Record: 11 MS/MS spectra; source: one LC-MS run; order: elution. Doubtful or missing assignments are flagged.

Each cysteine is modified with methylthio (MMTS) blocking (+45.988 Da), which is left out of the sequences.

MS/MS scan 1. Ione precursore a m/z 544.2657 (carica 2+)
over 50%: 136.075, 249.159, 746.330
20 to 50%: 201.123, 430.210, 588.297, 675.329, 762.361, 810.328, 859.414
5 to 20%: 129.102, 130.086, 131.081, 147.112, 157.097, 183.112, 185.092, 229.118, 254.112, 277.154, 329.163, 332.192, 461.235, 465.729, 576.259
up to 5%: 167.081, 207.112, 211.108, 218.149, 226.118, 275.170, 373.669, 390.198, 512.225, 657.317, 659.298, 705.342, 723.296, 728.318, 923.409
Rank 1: EVPSSPTNEK
How sure: 98%
Could also be: none close
Mods: none
Molecular formula: C45H74N12O19
Error: -2.3 ppm
Matched intensity: 38%
Bond coverage: 6 of 9
Precursor neutral mass: 1086.517 Da
Assigned peaks:
* 129.102 = y1-H2O
* 130.086 = y1-NH3
* 147.112 = y1
* 201.123 = a2
* 211.108 = b2-H2O
* 229.118 = b2
* 329.163 = y6-H2O(2+)
* 390.198 = y3
* 430.210 = y8(2+)
* 588.297 = y5
* 657.317 = y6-H2O
* 675.329 = y6
* 762.361 = y7
* 859.414 = y8
* 923.409 = b9-H2O
Likely also present: YISM[Oxidation]DEGGAK [z=2] - y2 218.149, y3 275.170, b2 277.154, y4 332.192, y5 461.235, y6 576.259, y7 723.296, y8 810.328

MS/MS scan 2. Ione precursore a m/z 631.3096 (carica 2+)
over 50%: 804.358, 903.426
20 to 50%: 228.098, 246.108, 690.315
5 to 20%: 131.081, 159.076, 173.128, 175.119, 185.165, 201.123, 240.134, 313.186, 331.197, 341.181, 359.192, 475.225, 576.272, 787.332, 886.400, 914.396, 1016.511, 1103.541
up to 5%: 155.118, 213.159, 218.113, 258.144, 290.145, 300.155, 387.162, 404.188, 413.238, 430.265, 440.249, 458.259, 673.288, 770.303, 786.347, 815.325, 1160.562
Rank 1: unassigned
Precursor neutral mass: 1260.605 Da

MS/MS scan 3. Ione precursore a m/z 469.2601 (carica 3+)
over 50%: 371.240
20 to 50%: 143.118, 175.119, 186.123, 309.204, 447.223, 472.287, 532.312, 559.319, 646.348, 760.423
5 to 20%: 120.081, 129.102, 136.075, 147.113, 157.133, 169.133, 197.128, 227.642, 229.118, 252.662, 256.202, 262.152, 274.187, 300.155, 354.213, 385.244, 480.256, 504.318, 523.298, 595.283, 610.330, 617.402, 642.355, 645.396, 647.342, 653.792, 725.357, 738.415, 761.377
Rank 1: no confident match
Precursor neutral mass: 1404.758 Da

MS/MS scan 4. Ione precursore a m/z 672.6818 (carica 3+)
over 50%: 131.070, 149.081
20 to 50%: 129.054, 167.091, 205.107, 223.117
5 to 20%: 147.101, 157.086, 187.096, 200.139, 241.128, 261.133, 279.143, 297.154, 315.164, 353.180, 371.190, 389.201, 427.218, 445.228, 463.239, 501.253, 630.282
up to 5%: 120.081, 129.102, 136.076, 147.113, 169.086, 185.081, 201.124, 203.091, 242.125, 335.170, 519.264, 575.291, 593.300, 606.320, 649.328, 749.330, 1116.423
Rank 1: no peptide assigned
Precursor neutral mass: 2015.024 Da

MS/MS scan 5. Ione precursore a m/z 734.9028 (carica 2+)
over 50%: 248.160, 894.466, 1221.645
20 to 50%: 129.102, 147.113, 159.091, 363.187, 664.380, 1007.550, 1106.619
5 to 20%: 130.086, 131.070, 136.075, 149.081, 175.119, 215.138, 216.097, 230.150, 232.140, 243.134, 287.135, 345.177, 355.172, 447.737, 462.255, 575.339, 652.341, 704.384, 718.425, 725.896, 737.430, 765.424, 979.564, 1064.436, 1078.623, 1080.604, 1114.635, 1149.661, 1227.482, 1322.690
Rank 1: no reliable match
Precursor neutral mass: 1467.791 Da

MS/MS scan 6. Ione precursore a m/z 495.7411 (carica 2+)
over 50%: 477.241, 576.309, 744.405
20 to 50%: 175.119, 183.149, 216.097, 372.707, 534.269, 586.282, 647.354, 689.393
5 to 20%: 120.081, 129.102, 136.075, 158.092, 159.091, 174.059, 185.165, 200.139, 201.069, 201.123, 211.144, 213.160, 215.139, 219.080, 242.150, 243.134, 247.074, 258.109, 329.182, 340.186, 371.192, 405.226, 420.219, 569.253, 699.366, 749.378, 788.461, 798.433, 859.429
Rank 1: MDPLEVMR
How sure: 98%
Could also be: none close
Mods: none
Molecular formula: C41H71N11O13S2
Error: +0.2 ppm
Matched intensity: 34%
Bond coverage: 6 of 7
Precursor neutral mass: 989.468 Da
Assigned peaks:
* 158.092 = y1-NH3
* 175.119 = y1
* 219.080 = a2
* 247.074 = b2
* 340.186 = int(PLE)
* 372.707 = y6(2+)
* 405.226 = y3
* 534.269 = y4
* 647.354 = y5
* 744.405 = y6
* 859.429 = y7
Likely also present: SQIQEIVLVGGSTR [z=3] - b2 216.097, b3 329.182, y4 420.219, y5 477.241, y6 576.309, b5 586.282, y7 689.393, b6 699.366, y8 788.461, b7 798.433

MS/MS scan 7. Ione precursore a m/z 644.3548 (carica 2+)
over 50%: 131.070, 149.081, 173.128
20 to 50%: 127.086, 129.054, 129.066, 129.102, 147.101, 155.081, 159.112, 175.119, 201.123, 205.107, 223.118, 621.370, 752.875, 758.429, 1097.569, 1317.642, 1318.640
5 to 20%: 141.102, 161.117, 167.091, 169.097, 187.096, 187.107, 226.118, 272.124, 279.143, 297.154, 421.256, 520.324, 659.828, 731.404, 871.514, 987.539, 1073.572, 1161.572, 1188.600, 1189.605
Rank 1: no peptide assigned
Precursor neutral mass: 1286.695 Da
Seems to contain ions of: SLGPASVEDSDLHTVFVR [z=3] - y1 175.119, b2 201.123, y3 421.256, y4 520.324, y5 621.370, y6 758.429, y7 871.514, y9 1073.572, y10 1188.600, y11 1317.642

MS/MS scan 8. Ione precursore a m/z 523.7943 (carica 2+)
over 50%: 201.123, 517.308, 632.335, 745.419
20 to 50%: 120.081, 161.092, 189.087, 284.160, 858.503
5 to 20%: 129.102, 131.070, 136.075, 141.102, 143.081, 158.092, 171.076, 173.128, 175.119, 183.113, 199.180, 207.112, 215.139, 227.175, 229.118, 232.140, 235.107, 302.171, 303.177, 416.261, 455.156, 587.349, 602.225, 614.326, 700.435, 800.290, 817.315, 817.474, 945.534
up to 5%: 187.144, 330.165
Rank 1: TSLLDTLAGR
How sure: 98%
Could also be: none close
Mods: none
Molecular formula: C44H79N13O16
Error: -2.6 ppm
Matched intensity: 81%
Bond coverage: 9 of 9
Precursor neutral mass: 1045.574 Da
Assigned peaks:
* 158.092 = y1-NH3
* 161.092 = a2
* 171.076 = b2-H2O
* 173.128 = int(SL-CO)
* 175.119 = y1
* 183.113 = int(SL-H2O)
* 187.144 = int(TL-CO)
* 189.087 = b2
* 199.180 = int(LL-CO)
* 201.123 = int(SL)
* 215.139 = int(TL)
* 227.175 = int(LL)
* 229.118 = int(LD)
* 232.140 = y2
* 284.160 = b3-H2O
* 302.171 = b3
* 303.177 = y3
* 330.165 = int(LDT)
* 416.261 = y4
* 517.308 = y5
* 614.326 = y6-H2O
* 632.335 = y6
* 745.419 = y7
* 858.503 = y8
* 945.534 = y9

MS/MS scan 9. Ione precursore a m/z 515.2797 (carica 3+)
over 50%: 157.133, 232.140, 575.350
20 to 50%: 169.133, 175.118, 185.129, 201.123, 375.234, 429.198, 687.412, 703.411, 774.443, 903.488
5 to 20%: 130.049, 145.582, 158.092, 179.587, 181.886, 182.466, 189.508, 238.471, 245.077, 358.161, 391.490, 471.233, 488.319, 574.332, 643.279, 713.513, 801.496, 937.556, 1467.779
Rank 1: ALEDLVEAQSISLR
How sure: 99%
Could also be: none close
Mods: none
Molecular formula: C66H114N18O24
Error: -5.2 ppm
Matched intensity: 60%
Bond coverage: 9 of 13
Precursor neutral mass: 1542.817 Da
Assigned peaks:
* 157.133 = a2
* 158.092 = y1-NH3
* 175.118 = y1
* 185.129 = b2
* 201.123 = int(SI)
* 245.077 = int(ED)
* 358.161 = int(LED)
* 375.234 = y3
* 429.198 = b4
* 488.319 = y4
* 575.350 = y5
* 703.411 = y6
* 774.443 = y7
* 903.488 = y8

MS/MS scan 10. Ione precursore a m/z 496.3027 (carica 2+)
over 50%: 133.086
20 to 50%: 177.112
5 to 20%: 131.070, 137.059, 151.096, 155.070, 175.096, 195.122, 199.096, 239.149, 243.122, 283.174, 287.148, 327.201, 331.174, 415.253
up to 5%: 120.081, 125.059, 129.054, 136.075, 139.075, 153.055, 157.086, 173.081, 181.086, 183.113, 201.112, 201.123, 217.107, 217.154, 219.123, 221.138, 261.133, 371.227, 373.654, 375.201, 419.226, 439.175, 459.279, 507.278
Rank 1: unidentified
Precursor neutral mass: 990.591 Da

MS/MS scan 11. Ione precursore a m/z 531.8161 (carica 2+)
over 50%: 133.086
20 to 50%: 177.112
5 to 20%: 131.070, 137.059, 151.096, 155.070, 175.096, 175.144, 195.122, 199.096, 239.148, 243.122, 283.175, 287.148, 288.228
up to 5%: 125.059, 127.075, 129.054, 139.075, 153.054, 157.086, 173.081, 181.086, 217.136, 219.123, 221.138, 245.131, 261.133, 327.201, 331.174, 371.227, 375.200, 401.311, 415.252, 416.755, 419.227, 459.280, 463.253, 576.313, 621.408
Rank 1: unknown
Precursor neutral mass: 1061.618 Da

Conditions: Sample from Marchantia polymorpha. The digesting enzyme was trypsin. Note that the data were acquired on Orbitrap Exploris 480 with HCD fragmentation.